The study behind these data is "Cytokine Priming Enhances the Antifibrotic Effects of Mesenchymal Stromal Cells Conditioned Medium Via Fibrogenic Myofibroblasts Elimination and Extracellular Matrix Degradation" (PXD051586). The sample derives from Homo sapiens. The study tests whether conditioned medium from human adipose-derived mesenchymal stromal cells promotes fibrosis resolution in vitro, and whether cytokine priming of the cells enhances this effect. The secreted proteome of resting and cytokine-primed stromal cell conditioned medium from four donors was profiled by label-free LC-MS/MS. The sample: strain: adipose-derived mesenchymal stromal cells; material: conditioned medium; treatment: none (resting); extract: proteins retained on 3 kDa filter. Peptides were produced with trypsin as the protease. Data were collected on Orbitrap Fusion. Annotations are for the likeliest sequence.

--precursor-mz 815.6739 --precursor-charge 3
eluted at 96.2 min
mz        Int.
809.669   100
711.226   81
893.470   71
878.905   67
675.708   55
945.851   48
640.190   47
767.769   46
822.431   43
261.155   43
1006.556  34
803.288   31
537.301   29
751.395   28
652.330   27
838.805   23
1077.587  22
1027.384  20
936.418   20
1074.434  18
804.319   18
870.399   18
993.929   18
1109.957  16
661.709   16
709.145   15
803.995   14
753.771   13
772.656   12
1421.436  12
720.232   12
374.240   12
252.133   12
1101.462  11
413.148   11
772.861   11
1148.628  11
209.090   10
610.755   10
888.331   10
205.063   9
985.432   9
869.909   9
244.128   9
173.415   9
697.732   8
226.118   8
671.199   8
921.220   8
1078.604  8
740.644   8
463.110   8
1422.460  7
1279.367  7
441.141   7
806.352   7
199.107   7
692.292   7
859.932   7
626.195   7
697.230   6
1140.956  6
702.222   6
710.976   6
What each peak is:
199.11	a2
209.09	b2-H2O
244.13	y2-NH3
261.16	y2
374.24	y3
441.14	b4-H2O
463.11	internal AC[Carboxymethyl]DD
537.30	y4
652.33	y5
671.20	b6-H2O
751.40	y6
772.66	y21 3+
772.86	y14 2+
809.67	p-H2O 3+
822.43	y7
870.40	y16-NH3 2+
878.91	y16 2+
893.47	y8
936.42	y17 2+
993.93	y18 2+
1006.56	y9
1074.43	y19 2+
1077.59	y10
1109.96	y20 2+
1148.63	y11
1279.37	b11-H2O
1421.44	b13-H2O
Best match: EPAC[Carboxymethyl]DDPDTEQAALAAVDYINK with a calcium ion in place of two protons (+37.947 Da) (unlocalised)
Posterior probability: 90%
Observed mass: 2444.000 Da